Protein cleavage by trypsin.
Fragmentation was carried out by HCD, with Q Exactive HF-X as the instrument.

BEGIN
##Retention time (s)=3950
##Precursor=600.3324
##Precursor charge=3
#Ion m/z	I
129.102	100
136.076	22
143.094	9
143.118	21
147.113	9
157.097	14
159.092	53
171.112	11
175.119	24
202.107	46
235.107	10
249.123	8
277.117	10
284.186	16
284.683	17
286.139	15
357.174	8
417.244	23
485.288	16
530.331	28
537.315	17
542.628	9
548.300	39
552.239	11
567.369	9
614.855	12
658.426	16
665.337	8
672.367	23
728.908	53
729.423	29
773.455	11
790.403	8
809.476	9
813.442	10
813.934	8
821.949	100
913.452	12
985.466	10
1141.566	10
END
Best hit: GVWLDRGELDKILDR(+14.02)
Conf.: tentative
Alternatives: GVWLDRGELDK(+14.02)ILDR (speculative); GVWLDRGELDKILD(+14.02)R (speculative)
Too few site-determining ions to place the modification firmly.
Neutral mass: 1797.975 Da
Marked peaks (top candidate): y3 (417.244) | y4 (530.331) | y5 (658.426) | y6 (773.455) | y10^2+ (614.855) | y11^2+ (672.367) | y12^2+ (728.908) | y13^2+ (821.949) | y13^3+ (548.300) | b2 (157.097) | b8 (913.452) | b10 (1141.566) | y13-NH3^2+ (813.442) | a2 (129.102) | imm. W (159.092)